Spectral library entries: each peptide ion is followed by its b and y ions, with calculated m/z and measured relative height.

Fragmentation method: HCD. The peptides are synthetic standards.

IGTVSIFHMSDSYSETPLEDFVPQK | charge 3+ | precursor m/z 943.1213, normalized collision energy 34
peak 147.1128 27 y1
peak 171.1128 12 b2
peak 275.1714 9 y2
peak 372.2242 100 y3
peak 536.7873 11 y9^2
peak 733.3879 11 y6
peak 862.4305 10 y7
peak 975.5146 13 y8
peak 986.5128 9 b9
peak 1072.5674 32 y9
peak 1188.5718 17 b11
peak 1438.6671 9 b13

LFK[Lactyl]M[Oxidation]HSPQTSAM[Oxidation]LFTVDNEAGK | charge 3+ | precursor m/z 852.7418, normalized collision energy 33
peak 147.1128 11 y1
peak 204.1343 13 y2
peak 261.1598 18 b2
peak 275.1714 22 y3
peak 404.2140 7 y4
peak 417.2036 3 y8^2
peak 461.2758 16 b3
peak 518.2569 28 y5
peak 529.2604 13 b8^2
peak 579.7842 11 b9^2
peak 623.3002 5 b10^2
peak 633.2839 40 y6
peak 658.8188 11 b11^2
peak 732.3365 41 b12^2
peak 732.3522 41 y7
peak 745.3702 11 b5
peak 788.8785 7 b13^2
peak 814.3853 3 y15^2
peak 832.4022 23 b6
peak 833.4000 100 y8
peak 862.9116 4 y16^2
peak 962.4708 12 b16^2
peak 980.4683 92 y9
peak 1057.5135 19 b8
peak 1093.5524 40 y10
peak 1141.5270 3 b19^2
peak 1158.5612 8 b9
peak 1240.5878 11 y11
peak 1245.5933 7 b10
peak 1311.6249 3 y12
peak 1316.6304 9 b11
peak 1463.6658 6 b12

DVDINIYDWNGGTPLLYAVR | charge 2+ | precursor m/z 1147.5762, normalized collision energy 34
peak 175.1190 100 y1
peak 215.1026 9 b2
peak 274.1874 18 y2
peak 330.1296 28 b3
peak 345.2245 10 y3
peak 831.5087 13 y7
peak 1046.5994 16 y10
peak 1160.6422 19 y11
peak 1346.7216 50 y12
peak 1461.7485 13 y13
peak 1624.8118 11 y14

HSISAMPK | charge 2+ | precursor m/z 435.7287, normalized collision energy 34
peak 147.1128 100 y1
peak 225.0982 12 b2
peak 244.1656 43 y2
peak 338.1823 14 b3
peak 425.2143 40 b4
peak 496.2514 28 b5

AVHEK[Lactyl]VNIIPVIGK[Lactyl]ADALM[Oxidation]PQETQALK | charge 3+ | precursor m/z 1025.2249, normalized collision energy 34
peak 147.1128 19 y1
peak 260.1969 6 y2
peak 308.1717 5 b3
peak 331.2340 9 y3
peak 437.2143 12 b4
peak 459.2926 6 y4
peak 482.2665 14 b8^2
peak 538.8086 4 b9^2
peak 560.3402 13 y5
peak 637.3304 24 b5
peak 689.3828 15 y6
peak 736.3988 28 b6
peak 850.4418 39 b7
peak 914.4942 95 y8
peak 963.5258 91 b8
peak 1061.5295 19 y9
peak 1076.6099 100 b9
peak 1174.6136 13 y10
peak 1272.7311 13 b11
peak 1360.6777 14 y12
peak 1431.7148 13 y13
peak 1688.8524 5 y15

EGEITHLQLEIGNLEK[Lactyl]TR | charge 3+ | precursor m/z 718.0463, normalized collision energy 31
peak 175.1190 79 y1
peak 276.1666 19 y2
peak 303.1663 3 y4^2
peak 316.1139 9 b3
peak 359.7083 13 y5^2
peak 416.7298 1 y6^2
peak 429.1980 4 b4
peak 454.7273 7 b8^2
peak 476.2827 35 y3
peak 511.2693 14 b9^2
peak 566.3038 1 y9^2
peak 575.7906 5 b10^2
peak 605.3253 87 y4
peak 632.3326 4 b11^2
peak 667.3046 17 b6
peak 717.8648 53 b13^2
peak 774.4069 4 b14^2
peak 780.3887 26 b7
peak 811.9467 2 y13^2
peak 832.4523 41 y6
peak 862.4705 5 y14^2
peak 889.4738 100 y7
peak 908.4472 27 b8
peak 1002.5579 42 y8
peak 1012.0446 1 y17^2
peak 1021.5313 16 b9
peak 1131.6005 9 y9
peak 1150.5739 31 b10
peak 1244.6844 2 y10
peak 1263.6580 4 b11
peak 1320.6794 7 b12
peak 1372.7430 3 y11
peak 1676.8490 2 b15